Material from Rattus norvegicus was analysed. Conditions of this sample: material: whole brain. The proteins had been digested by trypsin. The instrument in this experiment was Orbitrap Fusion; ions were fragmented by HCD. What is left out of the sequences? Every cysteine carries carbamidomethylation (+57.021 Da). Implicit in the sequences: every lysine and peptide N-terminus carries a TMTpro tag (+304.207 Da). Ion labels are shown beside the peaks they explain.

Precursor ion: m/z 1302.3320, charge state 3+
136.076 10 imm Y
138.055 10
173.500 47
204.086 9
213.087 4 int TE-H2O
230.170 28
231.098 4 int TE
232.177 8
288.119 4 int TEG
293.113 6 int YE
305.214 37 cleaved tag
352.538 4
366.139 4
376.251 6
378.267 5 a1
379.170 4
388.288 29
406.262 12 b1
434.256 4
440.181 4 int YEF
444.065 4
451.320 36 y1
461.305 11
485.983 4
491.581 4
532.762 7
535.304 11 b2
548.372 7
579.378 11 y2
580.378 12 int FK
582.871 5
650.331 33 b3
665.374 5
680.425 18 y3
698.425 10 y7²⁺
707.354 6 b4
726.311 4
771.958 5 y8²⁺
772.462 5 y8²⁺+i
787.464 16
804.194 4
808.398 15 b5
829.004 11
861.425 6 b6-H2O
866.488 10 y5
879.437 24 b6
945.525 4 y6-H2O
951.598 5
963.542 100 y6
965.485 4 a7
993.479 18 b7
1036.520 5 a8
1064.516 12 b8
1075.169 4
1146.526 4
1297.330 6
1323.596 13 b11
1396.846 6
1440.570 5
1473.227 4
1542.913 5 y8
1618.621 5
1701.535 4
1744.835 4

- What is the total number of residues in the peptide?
  Peptide length = 28 residues.

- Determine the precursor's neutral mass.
  3903.974 Da = 3 × (m/z − 1.00728).

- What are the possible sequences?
  1. TEDGTANAGSDYEFTEGTVIFKPGETQK	confident

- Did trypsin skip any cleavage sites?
  No, none.